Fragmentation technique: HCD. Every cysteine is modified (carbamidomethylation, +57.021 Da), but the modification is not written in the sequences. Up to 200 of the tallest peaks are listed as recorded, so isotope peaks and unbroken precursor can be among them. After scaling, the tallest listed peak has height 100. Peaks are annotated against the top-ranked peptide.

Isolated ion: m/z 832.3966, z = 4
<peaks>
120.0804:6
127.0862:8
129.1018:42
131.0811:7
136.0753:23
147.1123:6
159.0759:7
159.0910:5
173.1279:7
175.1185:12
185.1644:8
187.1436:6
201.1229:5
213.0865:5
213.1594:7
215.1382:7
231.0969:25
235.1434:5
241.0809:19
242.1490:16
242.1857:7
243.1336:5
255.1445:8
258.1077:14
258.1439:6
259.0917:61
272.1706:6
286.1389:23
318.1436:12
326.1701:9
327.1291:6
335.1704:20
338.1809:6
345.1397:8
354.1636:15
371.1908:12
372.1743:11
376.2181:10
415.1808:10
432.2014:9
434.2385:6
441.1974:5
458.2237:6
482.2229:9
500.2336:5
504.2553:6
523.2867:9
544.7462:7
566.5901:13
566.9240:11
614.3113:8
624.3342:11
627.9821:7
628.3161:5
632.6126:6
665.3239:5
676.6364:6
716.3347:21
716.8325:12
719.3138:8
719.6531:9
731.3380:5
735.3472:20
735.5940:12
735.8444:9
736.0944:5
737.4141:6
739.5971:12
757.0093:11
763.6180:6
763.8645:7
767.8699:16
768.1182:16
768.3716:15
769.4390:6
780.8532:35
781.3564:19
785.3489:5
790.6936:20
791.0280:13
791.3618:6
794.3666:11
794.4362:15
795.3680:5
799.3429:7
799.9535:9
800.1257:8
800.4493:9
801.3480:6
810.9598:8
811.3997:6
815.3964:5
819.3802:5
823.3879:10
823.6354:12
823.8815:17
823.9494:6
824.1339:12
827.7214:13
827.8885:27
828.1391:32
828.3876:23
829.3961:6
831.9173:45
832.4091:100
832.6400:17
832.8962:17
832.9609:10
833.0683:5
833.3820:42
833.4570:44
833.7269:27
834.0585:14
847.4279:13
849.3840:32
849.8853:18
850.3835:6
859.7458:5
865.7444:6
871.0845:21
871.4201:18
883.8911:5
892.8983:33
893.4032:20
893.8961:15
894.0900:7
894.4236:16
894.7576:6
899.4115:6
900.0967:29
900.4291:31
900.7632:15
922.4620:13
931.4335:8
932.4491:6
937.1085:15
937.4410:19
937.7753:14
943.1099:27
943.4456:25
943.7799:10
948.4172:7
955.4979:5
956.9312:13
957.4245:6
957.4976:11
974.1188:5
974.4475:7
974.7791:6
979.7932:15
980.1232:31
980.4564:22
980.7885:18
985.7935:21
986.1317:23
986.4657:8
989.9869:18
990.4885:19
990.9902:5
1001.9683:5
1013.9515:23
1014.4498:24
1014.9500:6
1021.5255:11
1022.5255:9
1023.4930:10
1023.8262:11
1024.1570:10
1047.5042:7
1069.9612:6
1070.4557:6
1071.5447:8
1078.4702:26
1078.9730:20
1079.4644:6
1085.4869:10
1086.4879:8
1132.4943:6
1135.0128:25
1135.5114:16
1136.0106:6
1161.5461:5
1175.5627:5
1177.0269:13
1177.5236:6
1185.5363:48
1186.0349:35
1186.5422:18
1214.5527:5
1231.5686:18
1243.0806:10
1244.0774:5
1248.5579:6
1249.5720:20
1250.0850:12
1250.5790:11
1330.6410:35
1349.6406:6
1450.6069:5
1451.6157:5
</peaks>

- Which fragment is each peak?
  175.1185 y1+ | 272.1706 y2+ | 432.2014 y3+ | 544.7462 y8++ | 716.3347 y11++ | 780.8532 y12++ | 849.3840 y13++ | 566.5901 y13+++ | 892.8983 y14++ | 956.9312 y15++ | 1013.9515 y16++ | 1078.4702 y17++ | 719.3138 y17+++ | 1135.0128 y18++ | 757.0093 y18+++ | 1185.5363 y19++ | 790.6936 y19+++ | 1249.5720 y20++ | 871.0845 y21+++ | 1349.6406 y22++ | 900.0967 y22+++ | 943.1099 y23+++ | 985.7935 y24+++ | 739.5971 y24++++ | 1023.4930 y25+++ | 767.8699 y25++++ | 800.1257 y26++++ | 259.0917 b2+ | 372.1743 b3+ | 500.2336 b4+ | 815.3964 b14++ | 255.1445 y2-NH3+ | 883.8911 y14-H2O++ | 948.4172 y15-NH3++ | 1069.9612 y17-NH3++ | 1177.0269 y19-NH3++ | 241.0809 b2-H2O+ | 354.1636 b3-H2O+ | 482.2229 b4-H2O+ | 231.0969 a2+ | 827.8885 parent-H2O++++ | 828.1391 parent-NH3++++ | 173.1279 internal SL-CO | 187.1436 internal TL-CO | 201.1229 internal SL | 215.1382 internal TL | 242.1490 internal IQ | 242.1857 internal LK | 243.1336 internal EI | 258.1077 internal QE | 327.1291 internal QES-H2O | 345.1397 internal QES | 371.1908 internal EIQ | 458.2237 internal IQES | 566.9240 y13+++ 13C | 716.8325 y11++ 13C | 719.6531 y17+++ 13C | 768.1182 y25++++ 13C | 768.3716 y25++++ 13C2 | 781.3564 y12++ 13C | 791.0280 y19+++ 13C | 791.3618 y19+++ 13C2 | 828.3876 parent-NH3++++ 13C | 849.8853 y13++ 13C | 850.3835 y13++ 13C2 | 871.4201 y21+++ 13C | 893.4032 y14++ 13C | 900.4291 y22+++ 13C | 900.7632 y22+++ 13C2 | 943.4456 y23+++ 13C | 943.7799 y23+++ 13C2 | 957.4245 y15++ 13C | 986.1317 y24+++ 13C | 986.4657 y24+++ 13C2 | 1014.4498 y16++ 13C | 1014.9500 y16++ 13C2 | 1023.8262 y25+++ 13C | 1024.1570 y25+++ 13C2 | 1070.4557 y17-NH3++ 13C | 1078.9730 y17++ 13C | 1135.5114 y18++ 13C | 1136.0106 y18++ 13C2 | 1177.5236 y19-NH3++ 13C | 1186.0349 y19++ 13C | 1186.5422 y19++ 13C2

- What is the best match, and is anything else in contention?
  EEIQESLKTLENQSHETLERENQECPR (confidence 99%)